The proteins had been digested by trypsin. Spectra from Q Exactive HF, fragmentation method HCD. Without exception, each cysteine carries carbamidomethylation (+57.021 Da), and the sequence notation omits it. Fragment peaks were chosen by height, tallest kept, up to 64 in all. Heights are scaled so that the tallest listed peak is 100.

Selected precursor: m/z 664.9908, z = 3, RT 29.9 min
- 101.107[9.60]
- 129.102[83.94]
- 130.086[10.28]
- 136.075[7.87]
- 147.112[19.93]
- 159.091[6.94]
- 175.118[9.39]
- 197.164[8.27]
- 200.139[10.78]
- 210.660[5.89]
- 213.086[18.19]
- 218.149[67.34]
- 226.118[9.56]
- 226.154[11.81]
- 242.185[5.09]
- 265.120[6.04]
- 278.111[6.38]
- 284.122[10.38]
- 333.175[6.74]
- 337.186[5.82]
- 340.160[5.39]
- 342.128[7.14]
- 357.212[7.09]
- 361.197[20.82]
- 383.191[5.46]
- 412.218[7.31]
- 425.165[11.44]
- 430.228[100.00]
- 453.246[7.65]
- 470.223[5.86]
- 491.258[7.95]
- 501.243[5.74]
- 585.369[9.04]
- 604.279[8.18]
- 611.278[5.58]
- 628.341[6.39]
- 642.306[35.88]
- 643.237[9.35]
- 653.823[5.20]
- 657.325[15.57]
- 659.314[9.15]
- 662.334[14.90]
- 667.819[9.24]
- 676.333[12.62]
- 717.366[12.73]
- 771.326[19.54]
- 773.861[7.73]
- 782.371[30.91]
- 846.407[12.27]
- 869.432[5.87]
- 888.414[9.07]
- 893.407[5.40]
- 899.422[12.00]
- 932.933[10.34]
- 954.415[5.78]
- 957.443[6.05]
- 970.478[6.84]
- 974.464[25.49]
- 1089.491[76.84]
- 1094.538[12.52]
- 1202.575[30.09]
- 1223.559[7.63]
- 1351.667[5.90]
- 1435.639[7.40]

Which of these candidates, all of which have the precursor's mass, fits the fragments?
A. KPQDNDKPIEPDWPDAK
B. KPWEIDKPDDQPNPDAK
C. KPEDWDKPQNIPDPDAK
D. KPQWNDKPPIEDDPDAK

Option C: KPEDWDKPQNIPDPDAK. Matched b and y ions per candidate: 9 for A, 8 for B, 16 for C and 8 for D.

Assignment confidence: firm
Annotation:
101.107,a1
129.102,y1-H2O
130.086,y1-NH3
147.112,y1
159.091,imm(W)
200.139,y2-H2O
213.086,internal PD
218.149,y2
226.118,internal PQ
226.154,b2
284.122,internal PDA
333.175,y3
337.186,b3-H2O
340.160,internal PQN
342.128,internal PED
412.218,y4-H2O
425.165,internal PDPD
430.228,y4
453.246,internal PQNI
470.223,b4
611.278,b10-NH3(2+)
642.306,y6
643.237,internal PEDWD
659.314,precursor-NH3(3+)
667.819,b11-NH3(2+)
676.333,b11(2+)
771.326,b6
773.861,b13-NH3(2+)
782.371,b13(2+)
869.432,y8
888.414,b15(2+)
899.422,b7
932.933,y16(2+)
1094.538,y10
1351.667,b11
Likely co-fragmented peptide: KIDQEINEWR (2+), giving y1 175.118, b2 242.185, b3 357.212, y2 361.197, y4 604.279, y5 717.366, y6 846.407, b8 970.478, y7 974.464, y8 1089.491, y9 1202.575